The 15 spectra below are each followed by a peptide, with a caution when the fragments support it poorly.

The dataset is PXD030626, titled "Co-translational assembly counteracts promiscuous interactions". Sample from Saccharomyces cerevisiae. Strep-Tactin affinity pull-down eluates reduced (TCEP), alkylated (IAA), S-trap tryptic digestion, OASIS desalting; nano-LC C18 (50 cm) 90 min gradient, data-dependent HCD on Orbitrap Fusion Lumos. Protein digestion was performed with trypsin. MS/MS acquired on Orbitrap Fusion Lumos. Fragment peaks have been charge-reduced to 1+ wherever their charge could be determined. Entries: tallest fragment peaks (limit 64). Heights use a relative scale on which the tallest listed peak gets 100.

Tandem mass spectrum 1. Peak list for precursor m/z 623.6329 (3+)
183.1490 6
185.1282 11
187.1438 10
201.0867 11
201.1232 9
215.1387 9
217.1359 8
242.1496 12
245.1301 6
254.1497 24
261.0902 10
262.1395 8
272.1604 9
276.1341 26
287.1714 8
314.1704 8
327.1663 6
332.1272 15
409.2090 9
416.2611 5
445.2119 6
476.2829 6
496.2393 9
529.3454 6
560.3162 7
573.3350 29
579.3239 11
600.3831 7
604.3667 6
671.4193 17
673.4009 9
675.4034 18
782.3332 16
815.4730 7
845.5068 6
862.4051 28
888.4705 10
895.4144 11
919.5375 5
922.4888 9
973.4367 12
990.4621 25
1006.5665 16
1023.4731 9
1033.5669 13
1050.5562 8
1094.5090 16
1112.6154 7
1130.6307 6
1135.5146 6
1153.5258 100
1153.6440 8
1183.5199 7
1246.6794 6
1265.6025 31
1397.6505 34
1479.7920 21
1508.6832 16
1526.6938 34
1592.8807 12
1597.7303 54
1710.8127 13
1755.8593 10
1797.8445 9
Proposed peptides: none found

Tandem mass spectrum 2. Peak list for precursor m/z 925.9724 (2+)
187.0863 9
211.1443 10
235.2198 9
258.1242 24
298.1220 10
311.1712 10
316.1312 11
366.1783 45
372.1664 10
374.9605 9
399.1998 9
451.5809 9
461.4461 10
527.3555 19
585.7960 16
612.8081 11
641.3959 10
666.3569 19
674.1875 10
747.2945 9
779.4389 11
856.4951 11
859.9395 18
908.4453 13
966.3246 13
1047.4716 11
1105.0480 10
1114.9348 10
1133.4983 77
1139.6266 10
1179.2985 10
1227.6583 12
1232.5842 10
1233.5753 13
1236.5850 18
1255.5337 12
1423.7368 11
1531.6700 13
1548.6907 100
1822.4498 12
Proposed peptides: no reliable match

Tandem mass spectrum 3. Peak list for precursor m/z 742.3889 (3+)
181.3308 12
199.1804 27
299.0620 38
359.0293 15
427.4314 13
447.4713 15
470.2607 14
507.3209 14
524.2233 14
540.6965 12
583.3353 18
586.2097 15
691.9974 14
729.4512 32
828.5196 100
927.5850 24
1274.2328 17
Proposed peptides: {"IIGADSDFFSNMVVDALLAVK": 0.60}
Identified fragments:
199.1804 → a2+
470.2607 → b5+
729.4512 → y7+
828.5196 → y8+
927.5850 → y9+

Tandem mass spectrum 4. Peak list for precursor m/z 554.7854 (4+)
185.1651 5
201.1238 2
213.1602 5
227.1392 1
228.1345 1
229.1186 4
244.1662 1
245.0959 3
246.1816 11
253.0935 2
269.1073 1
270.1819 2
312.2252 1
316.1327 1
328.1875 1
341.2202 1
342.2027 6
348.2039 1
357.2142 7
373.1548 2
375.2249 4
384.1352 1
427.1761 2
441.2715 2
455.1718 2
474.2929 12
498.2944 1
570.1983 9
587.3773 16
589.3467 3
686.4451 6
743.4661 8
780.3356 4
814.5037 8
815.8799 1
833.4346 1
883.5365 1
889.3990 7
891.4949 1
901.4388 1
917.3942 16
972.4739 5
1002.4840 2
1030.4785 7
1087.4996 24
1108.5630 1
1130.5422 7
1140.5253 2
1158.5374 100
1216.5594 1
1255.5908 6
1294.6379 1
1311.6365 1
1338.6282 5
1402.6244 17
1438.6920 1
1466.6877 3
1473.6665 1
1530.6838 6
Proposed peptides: {"ADMHDPLHIGAPM(ox)AGVIVEVK": 0.99}
Cleavages seen: 15 of 20
Identified fragments:
185.1651 → internal VI-CO
201.1238 → internal VE-CO
213.1602 → internal VI
228.1345 → internal AGV
229.1186 → internal VE
245.0959 → internal PM(ox)
246.1816 → y2+
253.0935 → internal HD
269.1073 → internal MH
270.1819 → internal GVI
316.1327 → internal APM(ox)
328.1875 → internal VEV
341.2202 → internal AGVI
342.2027 → internal IVE
348.2039 → internal PLH
357.2142 → y3-H2O+
373.1548 → internal GAPM(ox)
375.2249 → y3+
384.1352 → internal DMH
427.1761 → a4+
441.2715 → internal VIVE
455.1718 → b4+
474.2929 → y4+
570.1983 → b5+
587.3773 → y5+
589.3467 → internal PLHIGA
686.4451 → y6+
743.4661 → y7+
780.3356 → b7+
814.5037 → y8+
889.3990 → a8+
917.3942 → b8+
1002.4840 → a9+
1030.4785 → b9+
1087.4996 → b10+
1108.5630 → precursor++
1130.5422 → a11+
1140.5253 → b11-H2O+
1158.5374 → b11+
1255.5908 → b12+
1338.6282 → b13-CH4SO+
1402.6244 → b13+
1466.6877 → b15-CH4SO+
1473.6665 → b14+
1530.6838 → b15+

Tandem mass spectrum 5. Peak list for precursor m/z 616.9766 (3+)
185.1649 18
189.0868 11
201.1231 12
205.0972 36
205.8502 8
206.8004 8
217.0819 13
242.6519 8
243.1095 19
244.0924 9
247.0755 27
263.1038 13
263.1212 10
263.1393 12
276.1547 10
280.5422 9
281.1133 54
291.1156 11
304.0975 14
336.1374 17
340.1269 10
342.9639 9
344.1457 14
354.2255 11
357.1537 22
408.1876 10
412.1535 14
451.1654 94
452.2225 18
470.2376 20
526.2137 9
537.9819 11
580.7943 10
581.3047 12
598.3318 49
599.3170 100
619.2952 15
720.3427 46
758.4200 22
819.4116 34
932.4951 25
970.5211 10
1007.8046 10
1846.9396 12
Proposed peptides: {"SEIDDLMLLVTDLDEK": 0.90}
Cleavages seen: 6 of 15
Identified fragments:
189.0868 → a2+
217.0819 → b2+
276.1547 → y2+
619.2952 → y5+
720.3427 → y6+
819.4116 → y7+
932.4951 → y8+

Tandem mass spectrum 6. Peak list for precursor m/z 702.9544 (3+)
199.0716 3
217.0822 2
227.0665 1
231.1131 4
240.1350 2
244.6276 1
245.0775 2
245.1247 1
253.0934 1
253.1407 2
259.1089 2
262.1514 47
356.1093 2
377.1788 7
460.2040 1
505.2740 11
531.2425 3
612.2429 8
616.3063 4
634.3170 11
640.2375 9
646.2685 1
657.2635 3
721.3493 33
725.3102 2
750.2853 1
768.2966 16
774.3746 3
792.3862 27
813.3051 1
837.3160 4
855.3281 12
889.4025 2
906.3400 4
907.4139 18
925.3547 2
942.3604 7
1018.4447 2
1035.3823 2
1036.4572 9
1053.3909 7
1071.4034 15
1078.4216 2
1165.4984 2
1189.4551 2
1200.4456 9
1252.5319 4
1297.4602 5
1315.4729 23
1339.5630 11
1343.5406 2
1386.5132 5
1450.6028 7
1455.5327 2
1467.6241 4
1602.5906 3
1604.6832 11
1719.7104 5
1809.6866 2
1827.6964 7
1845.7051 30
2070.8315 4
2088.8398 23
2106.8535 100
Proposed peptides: {"(pyro)-QFEDHQSSEEDASEKDSR": 0.99}
Cleavages seen: 15 of 17
Identified fragments:
199.0716 → internal SE-H2O
217.0822 → internal SE
227.0665 → internal ED-H2O
231.1131 → a2+
244.6276 → y4-NH3++
245.0775 → internal ED
245.1247 → y2-NH3+
253.0934 → internal DH
253.1407 → y4++
259.1089 → b2+
262.1514 → y2+
377.1788 → y3+
460.2040 → internal SEKD
505.2740 → y4+
612.2429 → a5+
616.3063 → y5-H2O+
634.3170 → y5+
640.2375 → b5+
721.3493 → y6+
725.3102 → y13-H2O++
750.2853 → b6-H2O+
768.2966 → b6+
774.3746 → y7-H2O+
792.3862 → y7+
837.3160 → b7-H2O+
855.3281 → b7+
889.4025 → y8-H2O+
907.4139 → y8+
942.3604 → b8+
1018.4447 → y9-H2O+
1036.4572 → y9+
1053.3909 → b9-H2O+
1071.4034 → b9+
1165.4984 → y10+
1200.4456 → b10+
1252.5319 → y11+
1297.4602 → b11-H2O+
1315.4729 → b11+
1339.5630 → y12+
1386.5132 → b12+
1450.6028 → y13-NH3+
1455.5327 → b13-H2O+
1467.6241 → y13+
1602.5906 → b14+
1604.6832 → y14+
1719.7104 → y15+
1827.6964 → b16-H2O+
1845.7051 → b16+
2106.8535 → precursor+

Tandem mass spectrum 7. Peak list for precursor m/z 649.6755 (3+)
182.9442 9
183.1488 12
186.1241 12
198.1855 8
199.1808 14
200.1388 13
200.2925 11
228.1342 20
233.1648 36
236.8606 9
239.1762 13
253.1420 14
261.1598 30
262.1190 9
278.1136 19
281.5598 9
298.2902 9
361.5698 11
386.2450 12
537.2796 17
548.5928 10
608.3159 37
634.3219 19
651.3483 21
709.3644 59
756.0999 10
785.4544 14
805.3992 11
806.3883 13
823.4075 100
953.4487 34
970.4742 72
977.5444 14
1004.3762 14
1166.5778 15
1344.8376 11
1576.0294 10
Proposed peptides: {"LFYNLLNVFNTANTFR": 0.90}
Cleavages seen: 7 of 15
Identified fragments:
200.1388 → internal NL-CO
228.1342 → internal NL
233.1648 → a2+
261.1598 → b2+
262.1190 → internal FN
278.1136 → internal YN
537.2796 → y4+
608.3159 → y5+
634.3219 → b5-NH3+
651.3483 → b5+
709.3644 → y6+
805.3992 → y7-H2O+
806.3883 → y7-NH3+
823.4075 → y7+
953.4487 → y8-NH3+
970.4742 → y8+
977.5444 → b8+

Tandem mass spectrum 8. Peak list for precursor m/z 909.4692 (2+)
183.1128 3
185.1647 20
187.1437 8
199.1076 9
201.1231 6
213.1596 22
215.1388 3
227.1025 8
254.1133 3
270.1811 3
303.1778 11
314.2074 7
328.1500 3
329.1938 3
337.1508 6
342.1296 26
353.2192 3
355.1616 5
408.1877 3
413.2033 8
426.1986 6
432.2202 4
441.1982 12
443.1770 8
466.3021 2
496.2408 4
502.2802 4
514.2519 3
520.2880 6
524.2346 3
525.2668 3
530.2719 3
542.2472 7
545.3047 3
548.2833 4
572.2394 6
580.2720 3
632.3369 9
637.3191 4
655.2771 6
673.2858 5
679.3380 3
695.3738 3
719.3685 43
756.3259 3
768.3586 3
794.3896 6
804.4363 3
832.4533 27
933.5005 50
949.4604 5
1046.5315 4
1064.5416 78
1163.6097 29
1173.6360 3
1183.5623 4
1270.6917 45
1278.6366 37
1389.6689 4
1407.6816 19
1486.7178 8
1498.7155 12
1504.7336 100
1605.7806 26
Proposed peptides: {"LVTPEDVMTISSLEQR": 0.99}
Cleavages seen: 13 of 15
Identified fragments:
183.1128 → internal VT-H2O
185.1647 → a2+
187.1437 → internal TI-CO
199.1076 → internal TP
201.1231 → internal VT
213.1596 → b2+
215.1388 → internal TI
227.1025 → internal PE
303.1778 → y2+
314.2074 → b3+
328.1500 → internal TPE
342.1296 → internal PED
432.2202 → y3+
441.1982 → internal PEDV
443.1770 → internal TPED
545.3047 → y4+
572.2394 → internal PEDVM
632.3369 → y5+
637.3191 → b6-H2O+
673.2858 → internal PEDVMT
719.3685 → y6+
794.3896 → y14-H2O++
832.4533 → y7+
933.5005 → y8+
1046.5315 → y9-H2O+
1064.5416 → y9+
1163.6097 → y10+
1278.6366 → y11+
1389.6689 → y12-H2O+
1407.6816 → y12+
1486.7178 → y13-H2O+
1504.7336 → y13+
1605.7806 → y14+

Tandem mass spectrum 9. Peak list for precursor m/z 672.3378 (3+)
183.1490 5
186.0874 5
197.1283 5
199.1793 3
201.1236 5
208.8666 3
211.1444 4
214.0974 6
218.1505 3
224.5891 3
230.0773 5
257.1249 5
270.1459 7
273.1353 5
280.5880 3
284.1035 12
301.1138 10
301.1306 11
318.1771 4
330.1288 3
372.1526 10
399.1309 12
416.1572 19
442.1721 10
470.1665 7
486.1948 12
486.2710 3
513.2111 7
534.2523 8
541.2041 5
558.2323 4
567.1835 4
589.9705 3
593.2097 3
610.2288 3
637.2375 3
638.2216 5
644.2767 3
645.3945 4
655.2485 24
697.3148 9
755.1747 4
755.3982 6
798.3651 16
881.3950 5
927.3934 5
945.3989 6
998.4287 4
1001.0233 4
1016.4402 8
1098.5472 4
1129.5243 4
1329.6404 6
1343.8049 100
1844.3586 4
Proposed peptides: {"SSLADVLSILAM(ox)TYSENGK": 0.90}
Cleavages seen: 8 of 18
Identified fragments:
270.1459 → b3-H2O+
318.1771 → y3+
534.2523 → y5+
697.3148 → y6+
755.3982 → b8-H2O+
798.3651 → y7+
927.3934 → y8-H2O+
945.3989 → y8+
998.4287 → y9-H2O+
1016.4402 → y9+
1129.5243 → y10+
1329.6404 → y12+

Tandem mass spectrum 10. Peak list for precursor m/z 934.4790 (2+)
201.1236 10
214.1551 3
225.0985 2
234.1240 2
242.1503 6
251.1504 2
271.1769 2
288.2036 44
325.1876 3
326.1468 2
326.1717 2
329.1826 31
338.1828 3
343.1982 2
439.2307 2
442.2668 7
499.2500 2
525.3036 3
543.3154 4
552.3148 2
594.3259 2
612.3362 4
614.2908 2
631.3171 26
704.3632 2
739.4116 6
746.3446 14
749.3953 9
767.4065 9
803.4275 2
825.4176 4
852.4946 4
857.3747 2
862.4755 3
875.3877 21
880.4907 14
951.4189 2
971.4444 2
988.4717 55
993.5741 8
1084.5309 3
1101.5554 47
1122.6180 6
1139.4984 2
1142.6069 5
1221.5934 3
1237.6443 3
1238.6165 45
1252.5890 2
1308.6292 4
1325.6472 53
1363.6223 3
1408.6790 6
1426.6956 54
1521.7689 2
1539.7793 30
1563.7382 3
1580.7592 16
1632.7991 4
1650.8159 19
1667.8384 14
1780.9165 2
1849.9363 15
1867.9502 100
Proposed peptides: {"SIQLTSHLLEDNNDLR": 0.99}
Cleavages seen: 12 of 15
Identified fragments:
201.1236 → b2+
214.1551 → internal IQ-CO
225.0985 → internal SH
242.1503 → internal IQ
251.1504 → internal HL
271.1769 → y2-NH3+
288.2036 → y2+
325.1876 → internal QLT-H2O
326.1468 → internal TSH
329.1826 → b3+
338.1828 → internal SHL
343.1982 → internal QLT
439.2307 → internal LTSH
442.2668 → b4+
525.3036 → b5-H2O+
543.3154 → b5+
612.3362 → b6-H2O+
614.2908 → y5-NH3+
631.3171 → y5+
739.4116 → a7+
746.3446 → y6+
749.3953 → b7-H2O+
767.4065 → b7+
825.4176 → y14-H2O++
852.4946 → a8+
857.3747 → y7-H2O+
862.4755 → b8-H2O+
875.3877 → y7+
880.4907 → b8+
971.4444 → y8-NH3+
988.4717 → y8+
993.5741 → b9+
1084.5309 → y9-NH3+
1101.5554 → y9+
1122.6180 → b10+
1221.5934 → y10-NH3+
1237.6443 → b11+
1238.6165 → y10+
1308.6292 → y11-NH3+
1325.6472 → y11+
1408.6790 → y12-H2O+
1426.6956 → y12+
1521.7689 → y13-H2O+
1539.7793 → y13+
1563.7382 → b14-NH3+
1580.7592 → b14+
1650.8159 → y14-NH3+
1667.8384 → y14+
1780.9165 → y15+
1867.9502 → precursor+

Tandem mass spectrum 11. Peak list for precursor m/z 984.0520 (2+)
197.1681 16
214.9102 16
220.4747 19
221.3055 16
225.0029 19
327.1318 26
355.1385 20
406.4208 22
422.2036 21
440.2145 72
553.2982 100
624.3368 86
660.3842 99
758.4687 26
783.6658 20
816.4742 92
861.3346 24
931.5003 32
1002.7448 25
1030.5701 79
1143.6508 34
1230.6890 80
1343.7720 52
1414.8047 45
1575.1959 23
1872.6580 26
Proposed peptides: {"(pyro)-QNTLLALSIVDGVPIFAGR": 0.99}
Cleavages seen: 10 of 18
Identified fragments:
327.1318 → b3+
422.2036 → b4-H2O+
440.2145 → b4+
553.2982 → b5+
624.3368 → b6+
660.3842 → y6+
816.4742 → y8+
931.5003 → y9+
1030.5701 → y10+
1143.6508 → y11+
1230.6890 → y12+
1343.7720 → y13+
1414.8047 → y14+

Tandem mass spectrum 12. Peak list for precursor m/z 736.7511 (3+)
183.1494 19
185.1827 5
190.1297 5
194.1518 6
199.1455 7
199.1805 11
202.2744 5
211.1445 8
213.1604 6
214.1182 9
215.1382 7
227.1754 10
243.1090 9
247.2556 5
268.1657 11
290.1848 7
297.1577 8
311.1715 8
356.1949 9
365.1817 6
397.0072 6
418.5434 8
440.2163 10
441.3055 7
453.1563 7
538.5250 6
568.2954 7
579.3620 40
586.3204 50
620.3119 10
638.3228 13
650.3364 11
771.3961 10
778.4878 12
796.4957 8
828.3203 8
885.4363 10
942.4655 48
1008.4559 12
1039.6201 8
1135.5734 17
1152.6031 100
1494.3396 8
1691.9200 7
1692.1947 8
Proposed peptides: {"LLTLLNQLFPLGNGQPVNEK": 0.90}
Cleavages seen: 9 of 19
Identified fragments:
183.1494 → internal PL-CO
199.1805 → a2+
211.1445 → internal PL
214.1182 → internal VN
215.1382 → internal LT
227.1754 → b2+
243.1090 → internal NQ
268.1657 → internal PLG
311.1715 → internal PVN
356.1949 → internal LNQ
440.2163 → internal PVNE
441.3055 → b4+
568.2954 → y11-NH3++
586.3204 → y5+
650.3364 → y12++
771.3961 → y7+
778.4878 → b7-H2O+
796.4957 → b7+
885.4363 → y8+
942.4655 → y9+
1039.6201 → b9-NH3+
1135.5734 → y11-NH3+
1152.6031 → y11+

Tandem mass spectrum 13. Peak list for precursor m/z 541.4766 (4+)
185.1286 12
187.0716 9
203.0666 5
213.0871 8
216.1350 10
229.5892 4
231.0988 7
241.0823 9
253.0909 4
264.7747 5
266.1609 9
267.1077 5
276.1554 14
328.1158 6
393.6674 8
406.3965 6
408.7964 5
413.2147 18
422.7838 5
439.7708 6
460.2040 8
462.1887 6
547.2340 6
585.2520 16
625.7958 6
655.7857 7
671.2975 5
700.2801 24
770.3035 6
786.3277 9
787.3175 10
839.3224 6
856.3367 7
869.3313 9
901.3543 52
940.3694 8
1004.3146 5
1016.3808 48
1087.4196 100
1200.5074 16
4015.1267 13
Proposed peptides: {"EESKEDSSAIADDDEEHKE": 0.90}
Cleavages seen: 8 of 18
Identified fragments:
185.1286 → internal AI
187.0716 → internal AD
203.0666 → internal DS
216.1350 → internal SK
231.0988 → a2+
241.0823 → b2-H2O+
266.1609 → internal HK
267.1077 → internal EH
276.1554 → y2+
328.1158 → b3-H2O+
393.6674 → y6++
413.2147 → y3+
460.2040 → internal SKED
585.2520 → b5-H2O+
671.2975 → y5+
700.2801 → b6-H2O+
786.3277 → y6+
787.3175 → b7-H2O+
901.3543 → y7+
1016.3808 → y8+
1087.4196 → y9+
1200.5074 → y10+

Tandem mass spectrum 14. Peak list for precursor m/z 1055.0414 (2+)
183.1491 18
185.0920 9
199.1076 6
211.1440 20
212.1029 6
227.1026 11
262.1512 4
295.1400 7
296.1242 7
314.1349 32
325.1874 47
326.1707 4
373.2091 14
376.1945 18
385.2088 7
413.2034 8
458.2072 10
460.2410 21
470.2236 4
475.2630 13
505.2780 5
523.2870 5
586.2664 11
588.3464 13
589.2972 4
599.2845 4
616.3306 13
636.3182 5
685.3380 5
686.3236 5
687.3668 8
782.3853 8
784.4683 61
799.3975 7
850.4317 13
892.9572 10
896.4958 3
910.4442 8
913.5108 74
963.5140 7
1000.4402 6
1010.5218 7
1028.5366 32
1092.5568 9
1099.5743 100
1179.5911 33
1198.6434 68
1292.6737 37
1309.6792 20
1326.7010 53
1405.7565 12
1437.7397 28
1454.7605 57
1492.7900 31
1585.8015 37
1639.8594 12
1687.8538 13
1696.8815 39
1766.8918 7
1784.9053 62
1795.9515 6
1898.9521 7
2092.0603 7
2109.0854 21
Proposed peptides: {"SPEVGFSILSELYAGVSPEK": 0.99}
Cleavages seen: 15 of 19
Identified fragments:
185.0920 → b2+
296.1242 → b3-H2O+
314.1349 → b3+
326.1707 → internal PEV
373.2091 → y3+
385.2088 → a4+
413.2034 → b4+
460.2410 → y4+
470.2236 → b5+
599.2845 → b6-H2O+
616.3306 → y6+
687.3668 → y7+
799.3975 → b8-H2O+
850.4317 → y8+
963.5140 → y9+
1092.5568 → y10+
1179.5911 → y11+
1292.6737 → y12+
1405.7565 → y13+
1492.7900 → y14+
1639.8594 → y15+
1696.8815 → y16+
1795.9515 → y17+
2109.0854 → precursor+

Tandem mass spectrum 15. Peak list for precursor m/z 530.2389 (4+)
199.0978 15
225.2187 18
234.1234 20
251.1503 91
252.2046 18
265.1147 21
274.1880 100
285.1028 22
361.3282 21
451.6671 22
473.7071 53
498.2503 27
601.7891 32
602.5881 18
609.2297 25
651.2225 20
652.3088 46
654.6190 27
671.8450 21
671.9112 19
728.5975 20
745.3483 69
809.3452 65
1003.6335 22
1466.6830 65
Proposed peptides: {"GVNEDHYTGGGSSNNNRPSR": 0.60}
Identified fragments:
601.7891 → y12++
652.3088 → y13++
654.6190 → y18+++
1466.6830 → y14+